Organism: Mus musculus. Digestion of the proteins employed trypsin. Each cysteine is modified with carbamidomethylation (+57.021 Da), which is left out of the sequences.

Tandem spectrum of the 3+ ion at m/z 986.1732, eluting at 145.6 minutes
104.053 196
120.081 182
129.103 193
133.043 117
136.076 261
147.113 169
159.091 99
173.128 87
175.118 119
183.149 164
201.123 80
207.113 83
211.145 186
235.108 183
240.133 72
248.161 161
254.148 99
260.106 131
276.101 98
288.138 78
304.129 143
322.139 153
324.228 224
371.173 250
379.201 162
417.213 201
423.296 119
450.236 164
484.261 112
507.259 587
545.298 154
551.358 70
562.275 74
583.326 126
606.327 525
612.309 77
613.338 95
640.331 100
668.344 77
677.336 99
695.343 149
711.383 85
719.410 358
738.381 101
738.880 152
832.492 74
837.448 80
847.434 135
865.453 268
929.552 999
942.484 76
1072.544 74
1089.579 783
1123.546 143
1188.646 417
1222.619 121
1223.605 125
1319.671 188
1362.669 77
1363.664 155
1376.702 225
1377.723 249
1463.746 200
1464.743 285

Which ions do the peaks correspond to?
147.113 -> y(1) +K, 248.161 -> y(2) +T, 379.201 -> y(3) +M, 450.236 -> y(4) +A, 507.259 -> y(5) +G, 606.327 -> y(6) +V, 719.410 -> y(7) +I, 832.492 -> y(8) +I, 929.552 -> y(9) +P, 1089.579 -> y(10) +C, 545.298 -> y(10)(2+), 1188.646 -> y(11) +V, 1376.702 -> y(13) +GM, 1463.746 -> y(14) +S, 235.108 -> b(2) +YA, 322.139 -> b(3) +S, 695.343 -> b(6) +ILM[+15.9949], 865.453 -> b(8) +GI, 1123.546 -> b(11) +SNG, 1222.619 -> b(12) +V, 129.103 -> y(1)-18, 1072.544 -> y(10)-17, 304.129 -> b(3)-18, 417.213 -> b(4)-18, 677.336 -> b(6)-18, 847.434 -> b(8)-18, 1362.669 -> b(14)-18, 1363.664 -> b(14)-17, 207.113 -> a(2), 837.448 -> a(8), 173.128 -> int SI-28, 183.149 -> int PI-28, 201.123 -> int SI, 211.145 -> int PI, 260.106 -> int VC, 276.101 -> int SGM, 288.138 -> int GMV, 324.228 -> int PII, 371.173 -> int CPI, 423.296 -> int PIIV, 484.261 -> int CPII, 551.358 -> int PIIVGA, 104.053 -> immonium M, 133.043 -> immonium C(cam), 136.076 -> immonium Y, 1464.743 -> y(14) 13C

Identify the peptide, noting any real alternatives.
YASILM[+15.9949]GISNGVGTLSGMVCPIIVGAMTK [95%]

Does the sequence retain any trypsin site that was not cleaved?
No site was missed.